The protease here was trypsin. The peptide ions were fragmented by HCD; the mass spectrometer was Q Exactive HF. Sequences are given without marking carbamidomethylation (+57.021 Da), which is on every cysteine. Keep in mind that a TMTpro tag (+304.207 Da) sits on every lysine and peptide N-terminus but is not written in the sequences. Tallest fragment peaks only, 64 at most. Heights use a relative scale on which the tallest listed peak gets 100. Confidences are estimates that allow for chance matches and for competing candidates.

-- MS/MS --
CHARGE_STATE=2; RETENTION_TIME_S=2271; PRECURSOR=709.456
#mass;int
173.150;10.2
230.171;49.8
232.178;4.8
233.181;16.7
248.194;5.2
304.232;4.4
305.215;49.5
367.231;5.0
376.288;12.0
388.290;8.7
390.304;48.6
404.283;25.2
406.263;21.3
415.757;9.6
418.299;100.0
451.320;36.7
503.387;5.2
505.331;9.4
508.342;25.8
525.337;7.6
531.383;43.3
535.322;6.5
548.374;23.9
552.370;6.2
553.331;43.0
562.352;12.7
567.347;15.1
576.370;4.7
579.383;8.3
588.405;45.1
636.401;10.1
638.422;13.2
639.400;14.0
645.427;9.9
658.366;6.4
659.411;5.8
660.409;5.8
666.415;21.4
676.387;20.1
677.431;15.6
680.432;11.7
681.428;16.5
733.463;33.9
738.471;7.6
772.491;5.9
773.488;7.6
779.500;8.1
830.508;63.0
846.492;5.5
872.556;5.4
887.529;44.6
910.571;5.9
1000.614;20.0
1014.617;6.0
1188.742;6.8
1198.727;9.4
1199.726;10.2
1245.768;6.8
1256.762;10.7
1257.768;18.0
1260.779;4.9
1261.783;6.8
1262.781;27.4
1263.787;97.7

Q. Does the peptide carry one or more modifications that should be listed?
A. No, none to report.

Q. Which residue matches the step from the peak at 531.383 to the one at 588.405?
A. The step is 57.022; glycine (G) has residue mass 57.021 and matches it.

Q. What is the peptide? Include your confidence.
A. LLGPPGAGK
Assignment confidence: 99%

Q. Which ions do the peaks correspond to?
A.
418.299	b1
830.508	y6
305.215	whole tag
390.304	a1
588.405	b3
887.529	y7
531.383	b2
451.320	y1
508.342	y2
1000.614	y8
562.352	y3-NH3
636.401	y4
415.757	y6(2+)
579.383	y3
910.571	b7
503.387	a2
367.231	y5(2+)

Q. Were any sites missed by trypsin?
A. Count: 0.

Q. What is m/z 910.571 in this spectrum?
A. At m/z 910.571: b7, corresponding to the first 7 residues (LLGPPGA), charge 1+.

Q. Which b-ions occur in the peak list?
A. b1, b2, b3 and b7.

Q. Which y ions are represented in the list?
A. y1, y2, y3, y4, y5, y6, y7 and y8.